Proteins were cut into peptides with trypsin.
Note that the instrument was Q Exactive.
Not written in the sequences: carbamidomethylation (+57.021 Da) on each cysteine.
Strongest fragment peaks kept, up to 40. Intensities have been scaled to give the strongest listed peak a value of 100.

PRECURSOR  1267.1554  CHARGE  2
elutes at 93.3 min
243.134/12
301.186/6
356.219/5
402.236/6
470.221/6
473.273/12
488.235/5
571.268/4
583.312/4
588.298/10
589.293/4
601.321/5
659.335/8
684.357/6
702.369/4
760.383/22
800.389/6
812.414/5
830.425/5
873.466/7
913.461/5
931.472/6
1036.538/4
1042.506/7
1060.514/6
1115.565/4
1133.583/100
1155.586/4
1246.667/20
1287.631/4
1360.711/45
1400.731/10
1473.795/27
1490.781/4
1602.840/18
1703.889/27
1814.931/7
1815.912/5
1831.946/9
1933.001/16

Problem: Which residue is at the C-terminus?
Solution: Lysine (K).

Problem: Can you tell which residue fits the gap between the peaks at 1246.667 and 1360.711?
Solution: Subtraction gives 114.044, which matches the residue mass of asparagine (N) (114.043).

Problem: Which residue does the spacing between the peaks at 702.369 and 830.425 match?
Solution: It works out to 128.056, which fits glutamine (Q) (residue mass 128.059).

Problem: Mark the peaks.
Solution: [(301.186, "y3+"), (402.236, "y4+"), (473.273, "y5+"), (588.298, "y6+"), (659.335, "y7+"), (760.383, "y8+"), (873.466, "y9+"), (1036.538, "y10+"), (1133.583, "y11+"), (1246.667, "y12+"), (1360.711, "y13+"), (1473.795, "y14+"), (1602.840, "y15+"), (1703.889, "y16+"), (1831.946, "y17+"), (1933.001, "y18+"), (243.134, "b2+"), (356.219, "b3+"), (601.321, "b6+"), (702.369, "b7+"), (830.425, "b8+"), (931.472, "b9+"), (1060.514, "b10+"), (1287.631, "b12+"), (1400.731, "b13+"), (571.268, "y6-NH3+"), (1115.565, "y11-H2O+"), (1814.931, "y17-NH3+"), (583.312, "b6-H2O+"), (684.357, "b7-H2O+"), (812.414, "b8-H2O+"), (913.461, "b9-H2O+"), (1042.506, "b10-H2O+"), (1155.586, "b11-H2O+")]

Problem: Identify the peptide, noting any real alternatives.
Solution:
- IELSSATQTEINLPYITADATGPK (prob. 99%)

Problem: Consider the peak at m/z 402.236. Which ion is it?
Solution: The ion y4+ accounts for m/z 402.236: the last 4 residues (TGPK), charge 1+.